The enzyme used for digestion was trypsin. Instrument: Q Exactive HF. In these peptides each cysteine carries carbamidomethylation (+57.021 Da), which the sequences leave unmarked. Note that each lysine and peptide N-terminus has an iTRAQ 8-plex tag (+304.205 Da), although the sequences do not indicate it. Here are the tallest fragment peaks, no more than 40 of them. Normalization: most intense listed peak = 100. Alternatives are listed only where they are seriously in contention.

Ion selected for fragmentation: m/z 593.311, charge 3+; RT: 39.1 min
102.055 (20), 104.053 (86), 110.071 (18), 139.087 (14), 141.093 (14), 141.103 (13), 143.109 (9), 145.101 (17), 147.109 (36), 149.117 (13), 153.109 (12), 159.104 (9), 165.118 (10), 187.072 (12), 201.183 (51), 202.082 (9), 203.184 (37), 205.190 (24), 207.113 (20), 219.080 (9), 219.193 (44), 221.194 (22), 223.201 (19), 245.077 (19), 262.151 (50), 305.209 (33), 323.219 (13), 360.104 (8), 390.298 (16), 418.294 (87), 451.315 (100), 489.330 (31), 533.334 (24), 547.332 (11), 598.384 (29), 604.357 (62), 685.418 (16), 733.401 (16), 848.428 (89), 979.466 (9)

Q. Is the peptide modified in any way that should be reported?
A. Modifications to report: none.

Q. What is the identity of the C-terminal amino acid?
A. K (lysine).

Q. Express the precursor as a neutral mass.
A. Take the m/z, subtract 1.00728, multiply what remains by 3, and you get 1776.911 Da.

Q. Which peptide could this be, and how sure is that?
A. {"LADEDMNSFK": 0.99}

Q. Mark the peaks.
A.
102.055 imm E
104.053 imm M
187.072 internal AD
202.082 internal NS
245.077 internal DE
305.209 cleaved tag
360.104 internal DED
390.298 a1
418.294 b1
451.315 y1
489.330 b2
598.384 y2
604.357 b3
685.418 y3
733.401 b4
848.428 b5
979.466 b6